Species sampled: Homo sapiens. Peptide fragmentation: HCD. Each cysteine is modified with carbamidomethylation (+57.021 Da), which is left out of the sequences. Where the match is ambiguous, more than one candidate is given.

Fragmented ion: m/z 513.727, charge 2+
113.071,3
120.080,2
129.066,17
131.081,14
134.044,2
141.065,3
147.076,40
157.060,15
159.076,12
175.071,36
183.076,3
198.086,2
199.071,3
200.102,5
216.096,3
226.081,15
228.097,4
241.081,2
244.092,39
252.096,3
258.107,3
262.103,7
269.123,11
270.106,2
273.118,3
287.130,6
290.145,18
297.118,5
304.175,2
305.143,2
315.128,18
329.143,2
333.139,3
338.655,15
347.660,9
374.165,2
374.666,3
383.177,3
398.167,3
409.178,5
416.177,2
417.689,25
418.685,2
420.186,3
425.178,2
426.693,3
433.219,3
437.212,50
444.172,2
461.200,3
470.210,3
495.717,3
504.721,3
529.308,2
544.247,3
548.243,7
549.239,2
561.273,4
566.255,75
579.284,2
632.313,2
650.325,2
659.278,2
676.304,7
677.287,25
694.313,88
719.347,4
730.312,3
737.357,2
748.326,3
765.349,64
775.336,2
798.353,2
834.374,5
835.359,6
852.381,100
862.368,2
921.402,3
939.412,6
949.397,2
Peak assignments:
ion	m/z
y1 +D	134.044
y2 +R	290.145
y3 +F	437.212
y4 +E	566.255
y5 +Q	694.313
y5^2	347.660
y6 +A	765.349
y6^2	383.177
y7 +S	852.381
y7^2	426.693
y8 +S	939.412
y8^2	470.210
b2 +SS	175.071
b3 +S	262.103
b4 +A	333.139
b5 +Q	461.200
y2-17	273.118
y3-17	420.186
y4-18	548.243
y5-18	676.304
y5-17	677.287
y5-18^2	338.655
y6-17	748.326
y6-17^2	374.666
y7-18	834.374
y7-17	835.359
y7-18^2	417.689
y8-18	921.402
b2-18	157.060
b3-18	244.092
b4-18	315.128
b5-17	444.172
a2	147.076
a4	305.143
precursor-18^2	504.721
internal SA-28	131.081
internal SA-18	141.065
internal SA	159.076
internal AQ	200.102
internal QE	258.107
internal FR	304.175
internal AQE	329.143
internal SSAQ	374.165
internal SAQE	416.177
internal EFR	433.219
internal QEFR	561.273
immonium F	120.080
Rank 1: SSSAQEFRD
Chance of being right: 99%
Not ruled out: none in contention
Modified residues: none
Theoretical neutral mass: 1025.4414 Da
Intensity explained: 86%
Precursor neutral mass: 1025.439 Da
Residues the ladder does not order: none